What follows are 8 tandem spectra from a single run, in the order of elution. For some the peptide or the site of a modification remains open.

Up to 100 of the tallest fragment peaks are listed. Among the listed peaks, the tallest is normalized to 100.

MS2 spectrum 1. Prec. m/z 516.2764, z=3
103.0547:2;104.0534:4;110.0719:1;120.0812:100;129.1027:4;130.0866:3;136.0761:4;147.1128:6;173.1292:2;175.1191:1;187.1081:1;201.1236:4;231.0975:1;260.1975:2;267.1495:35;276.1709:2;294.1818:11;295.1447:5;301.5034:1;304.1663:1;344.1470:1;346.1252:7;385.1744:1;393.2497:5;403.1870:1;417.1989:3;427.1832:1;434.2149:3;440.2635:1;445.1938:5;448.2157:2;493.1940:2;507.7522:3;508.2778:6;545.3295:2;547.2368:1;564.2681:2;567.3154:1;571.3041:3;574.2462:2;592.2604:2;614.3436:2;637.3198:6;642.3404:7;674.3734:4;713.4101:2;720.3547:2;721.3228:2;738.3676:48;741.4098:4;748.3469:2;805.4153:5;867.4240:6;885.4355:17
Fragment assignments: y1 +K = 147.1128, y2 +L = 260.1975, y5 +GDL = 545.3295, y6 +E = 674.3734, y7 +M = 805.4153, b4 = 440.2635, b5 +M = 571.3041, b6 +A = 642.3404, b7 +V = 741.4098, y1-H2O = 129.1027, y1-NH3 = 130.0866, a6 = 614.3436, a7 = 713.4101, Imm-M = 104.0534
First choice: RPVSMAVMEGDLLK via the M+1 peak (prob. 90%)
Elemental formula: C66H116N18O20S2 | Matched intensity: 14%

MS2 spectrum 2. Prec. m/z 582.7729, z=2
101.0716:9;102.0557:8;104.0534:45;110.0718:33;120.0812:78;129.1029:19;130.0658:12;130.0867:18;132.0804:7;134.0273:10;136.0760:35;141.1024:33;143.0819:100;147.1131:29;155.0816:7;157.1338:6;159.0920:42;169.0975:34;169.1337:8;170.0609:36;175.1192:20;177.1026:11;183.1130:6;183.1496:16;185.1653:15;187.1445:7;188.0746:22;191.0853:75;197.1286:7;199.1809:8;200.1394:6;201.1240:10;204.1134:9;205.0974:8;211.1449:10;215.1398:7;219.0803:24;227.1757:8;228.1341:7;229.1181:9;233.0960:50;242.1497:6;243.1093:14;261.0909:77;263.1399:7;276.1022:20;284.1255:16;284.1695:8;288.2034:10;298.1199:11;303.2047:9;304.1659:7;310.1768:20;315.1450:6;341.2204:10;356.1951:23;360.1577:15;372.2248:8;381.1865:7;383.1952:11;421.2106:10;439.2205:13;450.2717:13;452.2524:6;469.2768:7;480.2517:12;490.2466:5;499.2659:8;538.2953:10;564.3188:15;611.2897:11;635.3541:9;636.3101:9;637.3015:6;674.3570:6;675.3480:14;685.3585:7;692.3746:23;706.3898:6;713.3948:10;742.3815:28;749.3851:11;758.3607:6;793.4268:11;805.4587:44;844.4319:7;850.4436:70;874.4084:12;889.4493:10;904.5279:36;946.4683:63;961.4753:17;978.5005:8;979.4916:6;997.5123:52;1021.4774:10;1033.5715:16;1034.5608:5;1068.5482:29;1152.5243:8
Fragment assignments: y1 +K = 147.1131, y2 +Y = 310.1768, y3 +E = 439.2205, y4 +V = 538.2953, y5 +F = 685.3585, y6 +G = 742.3815, y7 +F = 889.4493, y8 +G = 946.4683, b2 +SM = 219.0803, b3 +G = 276.1022, y1-H2O = 129.1029, y1-NH3 = 130.0867, y3-H2O = 421.2106, a2 = 191.0853, internal GFV = 304.1659, Imm-E = 102.0557, Imm-M = 104.0534, Imm-F = 120.0812, Imm-Y = 136.0760
First choice: SMGFGFVEYK (prob. 99%)
Elemental formula: C55H77N11O15S | Matched intensity: 28%

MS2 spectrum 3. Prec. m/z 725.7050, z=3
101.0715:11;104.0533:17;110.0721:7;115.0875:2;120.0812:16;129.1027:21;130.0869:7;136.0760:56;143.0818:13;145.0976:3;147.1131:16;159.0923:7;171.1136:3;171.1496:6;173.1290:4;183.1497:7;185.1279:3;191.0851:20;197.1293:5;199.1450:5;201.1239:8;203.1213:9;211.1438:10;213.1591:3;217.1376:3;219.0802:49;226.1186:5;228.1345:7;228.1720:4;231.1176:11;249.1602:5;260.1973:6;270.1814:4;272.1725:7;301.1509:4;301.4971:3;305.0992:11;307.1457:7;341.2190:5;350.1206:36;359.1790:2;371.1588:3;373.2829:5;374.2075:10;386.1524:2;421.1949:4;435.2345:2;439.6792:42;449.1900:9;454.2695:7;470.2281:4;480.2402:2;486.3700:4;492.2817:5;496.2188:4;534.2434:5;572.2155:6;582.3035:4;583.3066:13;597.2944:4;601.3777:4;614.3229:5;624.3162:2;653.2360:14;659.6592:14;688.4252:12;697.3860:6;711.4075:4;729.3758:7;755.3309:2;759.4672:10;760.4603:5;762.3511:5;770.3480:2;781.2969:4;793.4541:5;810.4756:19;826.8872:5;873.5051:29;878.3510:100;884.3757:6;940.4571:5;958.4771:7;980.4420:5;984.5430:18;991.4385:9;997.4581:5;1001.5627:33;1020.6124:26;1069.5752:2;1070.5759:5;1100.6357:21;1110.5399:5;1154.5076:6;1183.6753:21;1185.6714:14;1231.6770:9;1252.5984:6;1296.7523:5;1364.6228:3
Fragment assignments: y1 +K = 147.1131, y2 +C[Carbamidomethyl] = 307.1457, y5 +C[Carbamidomethyl]GE = 653.2360, y6 +Q = 781.2969, y7 +P = 878.3510, y7(2+) = 439.6792, y8 +I = 991.4385, y8(2+) = 496.2188, y9 +Y = 1154.5076, y11 +PL = 1364.6228, b2 +VK = 228.1720, b7 = 697.3860, b8 +I = 810.4756, b9(2+) +P = 454.2695, b10 +L = 1020.6124, b11 +Y = 1183.6753, b12 +I = 1296.7523, y1-H2O = 129.1027, y1-NH3 = 130.0869, b2-NH3 = 211.1438, b5-NH3 = 480.2402, b8-NH3 = 793.4541, internal PGDT = 371.1588, internal PLY = 374.2075, internal PQC[Carbamidomethyl] = 386.1524, internal PGDTV = 470.2281, internal PQC[Carbamidomethyl]GE = 572.2155, internal PGDTVI = 583.3066, Imm-Q = 101.0715, Imm-Y = 136.0760
First choice: VKPGDTVIPLYIPQC[Carbamidomethyl]GEC[Carbamidomethyl]K via the M+1 peak (prob. 99%)
Elemental formula: C96H156N24O29S2 | Matched intensity: 43%

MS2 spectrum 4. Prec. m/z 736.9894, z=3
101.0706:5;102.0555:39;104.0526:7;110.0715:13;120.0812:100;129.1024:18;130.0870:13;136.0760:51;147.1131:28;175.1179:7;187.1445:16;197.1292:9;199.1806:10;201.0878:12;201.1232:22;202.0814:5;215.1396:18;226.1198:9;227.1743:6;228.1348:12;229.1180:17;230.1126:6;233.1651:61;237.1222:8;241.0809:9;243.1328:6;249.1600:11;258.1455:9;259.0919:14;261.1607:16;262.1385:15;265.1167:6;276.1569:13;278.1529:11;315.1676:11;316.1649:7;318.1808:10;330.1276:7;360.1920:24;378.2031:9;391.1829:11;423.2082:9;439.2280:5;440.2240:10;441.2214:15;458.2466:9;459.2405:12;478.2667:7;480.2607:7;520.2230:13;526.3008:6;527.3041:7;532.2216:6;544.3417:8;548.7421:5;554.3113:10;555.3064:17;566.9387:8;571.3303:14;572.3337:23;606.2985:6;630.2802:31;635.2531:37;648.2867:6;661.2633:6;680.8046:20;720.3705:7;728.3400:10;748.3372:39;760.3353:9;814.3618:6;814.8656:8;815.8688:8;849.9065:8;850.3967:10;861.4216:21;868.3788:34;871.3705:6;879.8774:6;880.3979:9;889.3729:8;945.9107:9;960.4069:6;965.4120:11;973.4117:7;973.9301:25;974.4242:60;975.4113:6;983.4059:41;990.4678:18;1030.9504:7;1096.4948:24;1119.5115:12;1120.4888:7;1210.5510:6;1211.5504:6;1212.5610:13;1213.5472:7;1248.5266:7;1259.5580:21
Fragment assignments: y1 +K = 147.1131, y2 +E = 276.1569, y3 +D = 391.1829, y4 +E = 520.2230, y5 +D = 635.2531, y6 +I = 748.3372, y7 +L = 861.4216, y8 +E = 990.4678, y9 +E = 1119.5115, y10 +E = 1248.5266, b2 +VE = 229.1180, b7 = 760.3353, b8 +E = 889.3729, b9 +A = 960.4069, y1-H2O = 129.1024, y1-NH3 = 130.0870, y2-H2O = 258.1455, b8-H2O = 871.3705, a2 = 201.1232, Imm-E = 102.0555
First choice: VESSDLEEAEEELIDEDEK via the M+1 peak (prob. 99%)
Elemental formula: C90H142N20O44 | Matched intensity: 24%

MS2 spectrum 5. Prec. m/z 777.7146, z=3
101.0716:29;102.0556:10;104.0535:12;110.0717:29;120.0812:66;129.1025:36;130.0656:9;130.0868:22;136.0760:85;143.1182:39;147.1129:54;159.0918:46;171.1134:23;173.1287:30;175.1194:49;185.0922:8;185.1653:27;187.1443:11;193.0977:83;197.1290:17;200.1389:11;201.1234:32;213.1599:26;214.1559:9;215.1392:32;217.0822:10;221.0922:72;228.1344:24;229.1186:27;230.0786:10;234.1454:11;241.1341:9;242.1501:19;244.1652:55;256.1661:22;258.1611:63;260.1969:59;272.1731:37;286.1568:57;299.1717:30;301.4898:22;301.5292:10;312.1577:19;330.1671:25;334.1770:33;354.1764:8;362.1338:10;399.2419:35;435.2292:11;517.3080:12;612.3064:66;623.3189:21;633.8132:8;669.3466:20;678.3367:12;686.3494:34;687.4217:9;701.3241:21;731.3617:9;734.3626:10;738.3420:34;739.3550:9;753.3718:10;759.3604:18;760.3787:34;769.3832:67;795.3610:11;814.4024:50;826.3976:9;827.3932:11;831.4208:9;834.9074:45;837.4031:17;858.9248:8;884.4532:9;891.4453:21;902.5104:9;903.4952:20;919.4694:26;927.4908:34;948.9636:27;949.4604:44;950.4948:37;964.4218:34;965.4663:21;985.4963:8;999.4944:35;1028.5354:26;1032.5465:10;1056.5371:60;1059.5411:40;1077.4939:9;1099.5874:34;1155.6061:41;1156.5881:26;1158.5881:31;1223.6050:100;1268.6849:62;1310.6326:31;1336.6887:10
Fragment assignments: y1 +K = 147.1129, y2 +I = 260.1969, y8 = 831.4208, y11 +PTH[Carbamidomethyl] = 1223.6050, y11(2+) = 612.3064, y12 +I = 1336.6887, y13(2+) +M = 734.3626, y15(2+) +NS = 834.9074, y16(2+) +L = 891.4453, y17(2+) +D = 948.9636, y18(2+) +T = 999.4944, b2 +GY = 221.0922, b3 +L = 334.1770, b4 +T = 435.2292, y1-H2O = 129.1025, y1-NH3 = 130.0868, y8-NH3 = 814.4024, y15-NH3(2+) = 826.3976, b7-H2O = 759.3604, a2 = 193.0977, internal GGD = 230.0786, internal LTD-H2O = 312.1577, internal LTD = 330.1671, Imm-M = 104.0535, Imm-H = 110.0717, Imm-Y = 136.0760, y17(2+) iso1 = 949.4604
First choice: GYLTDLNSMIPTH[Carbamidomethyl]GGDINDIK (prob. 65%)

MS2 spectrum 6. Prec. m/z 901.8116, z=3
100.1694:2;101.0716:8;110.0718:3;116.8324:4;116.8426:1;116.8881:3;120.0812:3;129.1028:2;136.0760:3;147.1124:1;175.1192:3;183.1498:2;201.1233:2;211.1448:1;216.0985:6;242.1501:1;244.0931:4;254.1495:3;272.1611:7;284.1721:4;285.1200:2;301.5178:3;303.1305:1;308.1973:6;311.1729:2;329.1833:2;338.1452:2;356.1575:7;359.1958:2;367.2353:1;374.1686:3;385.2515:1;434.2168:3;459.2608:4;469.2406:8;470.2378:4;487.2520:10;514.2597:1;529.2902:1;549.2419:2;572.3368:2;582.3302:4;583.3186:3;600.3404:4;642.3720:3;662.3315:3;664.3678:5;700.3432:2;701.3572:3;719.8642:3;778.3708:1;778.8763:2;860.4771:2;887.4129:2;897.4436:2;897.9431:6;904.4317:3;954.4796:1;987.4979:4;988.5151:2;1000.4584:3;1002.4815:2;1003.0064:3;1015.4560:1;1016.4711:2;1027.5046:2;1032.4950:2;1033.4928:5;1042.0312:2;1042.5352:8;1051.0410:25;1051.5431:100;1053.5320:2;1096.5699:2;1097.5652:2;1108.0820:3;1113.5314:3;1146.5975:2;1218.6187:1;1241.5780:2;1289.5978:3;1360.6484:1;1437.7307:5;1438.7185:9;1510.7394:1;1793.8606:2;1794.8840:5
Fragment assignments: y1 +K = 147.1124, y2 +H = 284.1721, y4 +ET = 514.2597, y5 +W = 700.3432, y8 +NGE = 1000.4584, y9 +I = 1113.5314, y12 +PVQ[Deamidated] = 1438.7185, y12(2+) = 719.8642, y16 = 1794.8840, y16(2+) = 897.9431, y17(2+) +L = 954.4796, y18(2+) +P = 1003.0064, y19(2+) +P = 1051.5431, y20(2+) +L = 1108.0820, b2 +IS = 201.1233, b3 +Q = 329.1833, b5 +SA = 487.2520, b6 +L = 600.3404, y1-H2O = 129.1028, y11-H2O(2+) = 662.3315, y19-H2O(2+) = 1042.5352, b3-H2O = 311.1729, b5-H2O = 469.2406, b6-H2O = 582.3302, b6-NH3 = 583.3186, a5 = 459.2608, internal LP-CO = 183.1498, internal LP = 211.1448, internal SQ = 216.0985, internal SAL-H2O = 254.1495, internal SAL = 272.1611, internal SQS-H2O = 285.1200, internal SQS = 303.1305, internal LPP = 308.1973, internal SQSA = 374.1686, Imm-Q = 101.0716, Imm-H = 110.0718
First choice: ISQSALPPLPTSAPVQ[Deamidated]INGEWETHK via the M+2 peak (prob. 75%); alternatively ISQSALPPLPTSAPVQINGEWETHK via the M+3 peak (prob. 10%); alternatively ISQSALPPLPTSAPVQIN[Deamidated]GEWETHK via the M+2 peak (prob. 5%)
The extra dalton could be deamidation or an isotope peak.

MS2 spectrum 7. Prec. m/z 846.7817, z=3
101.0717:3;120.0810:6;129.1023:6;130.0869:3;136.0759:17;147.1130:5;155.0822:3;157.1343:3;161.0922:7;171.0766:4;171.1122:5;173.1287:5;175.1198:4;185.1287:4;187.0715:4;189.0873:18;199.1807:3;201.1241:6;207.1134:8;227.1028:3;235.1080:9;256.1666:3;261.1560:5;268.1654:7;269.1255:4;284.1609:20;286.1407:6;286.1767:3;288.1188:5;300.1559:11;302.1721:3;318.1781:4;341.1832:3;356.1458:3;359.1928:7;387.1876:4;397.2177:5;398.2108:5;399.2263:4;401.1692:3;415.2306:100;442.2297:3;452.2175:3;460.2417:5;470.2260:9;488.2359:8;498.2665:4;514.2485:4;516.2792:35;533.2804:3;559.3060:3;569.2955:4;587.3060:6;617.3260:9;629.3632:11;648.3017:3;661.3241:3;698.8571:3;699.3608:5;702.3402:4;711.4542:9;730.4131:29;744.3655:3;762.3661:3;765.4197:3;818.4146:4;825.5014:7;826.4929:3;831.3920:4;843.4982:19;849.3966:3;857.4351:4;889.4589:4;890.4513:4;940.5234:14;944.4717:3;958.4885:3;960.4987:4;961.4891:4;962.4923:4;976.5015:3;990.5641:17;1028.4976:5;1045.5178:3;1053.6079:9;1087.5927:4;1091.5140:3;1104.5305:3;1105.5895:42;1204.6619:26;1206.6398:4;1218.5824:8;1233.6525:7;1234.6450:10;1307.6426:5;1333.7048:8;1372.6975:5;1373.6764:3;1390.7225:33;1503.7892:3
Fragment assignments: y1 +R = 175.1198, y6 = 711.4542, y7 +N = 825.5014, y8 +D = 940.5234, y9 +I = 1053.6079, b9 = 1104.5305, b10 +N = 1218.5824, b15(2+) = 857.4351, a2 = 199.1807, Imm-F = 120.0810, Imm-Y = 136.0759
First choice: IITYHEFAENPGLIDNPNLVIR (prob. 65%)

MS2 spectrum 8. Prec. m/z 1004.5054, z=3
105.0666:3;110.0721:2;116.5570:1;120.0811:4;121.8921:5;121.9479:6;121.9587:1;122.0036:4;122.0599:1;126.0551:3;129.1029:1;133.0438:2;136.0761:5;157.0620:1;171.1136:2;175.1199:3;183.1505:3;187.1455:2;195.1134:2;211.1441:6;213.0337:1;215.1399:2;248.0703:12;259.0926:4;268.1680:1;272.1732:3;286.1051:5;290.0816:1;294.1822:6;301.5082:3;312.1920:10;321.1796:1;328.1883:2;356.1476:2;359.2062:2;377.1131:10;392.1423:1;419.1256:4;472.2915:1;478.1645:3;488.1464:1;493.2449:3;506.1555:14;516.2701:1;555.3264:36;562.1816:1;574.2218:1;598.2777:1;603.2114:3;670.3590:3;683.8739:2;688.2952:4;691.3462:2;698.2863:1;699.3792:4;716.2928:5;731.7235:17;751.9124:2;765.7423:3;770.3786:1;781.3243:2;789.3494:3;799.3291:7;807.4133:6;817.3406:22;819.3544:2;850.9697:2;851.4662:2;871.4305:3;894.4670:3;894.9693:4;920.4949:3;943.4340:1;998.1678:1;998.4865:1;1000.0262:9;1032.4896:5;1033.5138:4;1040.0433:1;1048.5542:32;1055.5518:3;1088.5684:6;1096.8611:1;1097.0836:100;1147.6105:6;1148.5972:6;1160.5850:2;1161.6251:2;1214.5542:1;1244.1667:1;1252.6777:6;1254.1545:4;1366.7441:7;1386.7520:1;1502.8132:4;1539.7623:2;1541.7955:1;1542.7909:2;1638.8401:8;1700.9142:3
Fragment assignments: y1 +R = 175.1199, y2 +P = 272.1732, y3 +S = 359.2062, y5 +PV = 555.3264, y6 +D = 670.3590, y7 +H = 807.4133, y8 +I = 920.4949, y10 +QL = 1161.6251, y13 +PML = 1502.8132, y13(2+) = 751.9124, y15 +PT = 1700.9142, y15(2+) = 850.9697, y16(2+) +S = 894.4670, y18(2+) +PN = 1000.0262, y19(2+) +P = 1048.5542, y20(2+) +P = 1097.0836, y21(2+) +T = 1147.6105, y23(2+) +PL = 1252.6777, b2 +SC[Carbamidomethyl] = 248.0703, b3 +E = 377.1131, b4 +E = 506.1555, b5 +P = 603.2114, b6 +L = 716.2928, b7 +T = 817.3406, y19-NH3(2+) = 1040.0433, y20-NH3(2+) = 1088.5684, y23-NH3(2+) = 1244.1667, b4-H2O = 488.1464, b6-H2O = 698.2863, b7-H2O = 799.3291, a4 = 478.1645, a6 = 688.2952, a7 = 789.3494, p-NH3(3+) = 998.1678, internal PL-CO = 183.1505, internal LT-CO = 187.1455, internal PP = 195.1134, internal PL = 211.1441, internal LT = 215.1399, internal EE = 259.0926, internal C[Carbamidomethyl]E = 290.0816, internal PLT-H2O = 294.1822, internal PLT = 312.1920, internal EEP = 356.1476, internal C[Carbamidomethyl]EE = 419.1256, internal PPPNS = 493.2449, Imm-H = 110.0721, Imm-C(cam) = 133.0438, y15(2+) iso1 = 851.4662, y16(2+) iso1 = 894.9693
First choice: SC[Carbamidomethyl]EEPLTPPPNSPTPMLQLIHDPVSPR via the M+2 peak (prob. 99%)
Elemental formula: C131H209N35O42S2 | Matched intensity: 72%

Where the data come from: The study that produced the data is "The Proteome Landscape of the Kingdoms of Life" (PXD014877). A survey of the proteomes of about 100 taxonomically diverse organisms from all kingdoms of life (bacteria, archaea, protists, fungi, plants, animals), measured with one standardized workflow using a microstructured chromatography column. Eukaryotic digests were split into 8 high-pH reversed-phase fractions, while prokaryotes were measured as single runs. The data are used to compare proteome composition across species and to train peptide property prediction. Sample details: organism: Gallus gallus; fraction: high-pH fraction 7. Protease: trypsin. Fragmentation: HCD; instrument: Q Exactive.